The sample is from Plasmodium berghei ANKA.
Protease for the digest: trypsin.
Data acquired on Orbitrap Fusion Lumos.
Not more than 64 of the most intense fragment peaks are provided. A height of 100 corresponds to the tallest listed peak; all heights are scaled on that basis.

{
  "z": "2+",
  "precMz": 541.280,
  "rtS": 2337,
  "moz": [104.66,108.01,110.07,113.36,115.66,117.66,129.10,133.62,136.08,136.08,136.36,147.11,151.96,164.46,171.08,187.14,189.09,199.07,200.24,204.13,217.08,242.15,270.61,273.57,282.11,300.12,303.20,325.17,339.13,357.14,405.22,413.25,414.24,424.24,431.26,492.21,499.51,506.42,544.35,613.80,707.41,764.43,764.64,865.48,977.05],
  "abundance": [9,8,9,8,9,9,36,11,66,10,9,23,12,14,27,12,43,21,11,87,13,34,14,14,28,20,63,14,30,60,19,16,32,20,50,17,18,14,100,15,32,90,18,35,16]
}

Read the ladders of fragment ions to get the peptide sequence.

The precursor has m/z 541.280 and charge 2+, which gives a neutral mass of 1080.545 Da.

Stepping through the y ions from the C-terminus, beginning from water plus a proton (19.018):
y1 147.11: +128.09 = K
y2 204.13: +57.02 = G
y3 303.20: +99.07 = V
y4 431.26: +128.06 = Q
y5 544.35: +113.09 = L/I
y6 707.41: +163.06 = Y
y7 764.43: +57.02 = G
y8 865.48: +101.05 = T
From the end of the y ladder to the whole peptide (MH+): 216.07 = a gap (could be D + T, or E + S, in either order)

What the steps support is <216.07>TGYLQVGK; they leave the rest open. Leu and Ile weigh the same, so both are written L.

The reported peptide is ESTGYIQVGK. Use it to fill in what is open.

ES accounts for the 216.07 gap (calc. 216.075).
Its calculated mass is 1080.545 Da, and the precursor gives 1080.545.

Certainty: 99%
Peak identities: 129.10 [y1-H2O]; 136.08 [imm Y]; 147.11 [y1]; 189.09 [a2]; 199.07 [b2-H2O]; 204.13 [y2]; 217.08 [b2]; 242.15 [internal-IQ]; 300.12 [b3-H2O]; 303.20 [y3]; 357.14 [b4-H2O]; 405.22 [internal-YIQ]; 413.25 [y4-H2O]; 414.24 [y4-NH3]; 424.24 [y8-H2O^2+]; 431.26 [y4]; 544.35 [y5]; 707.41 [y6]; 764.43 [y7]; 865.48 [y8]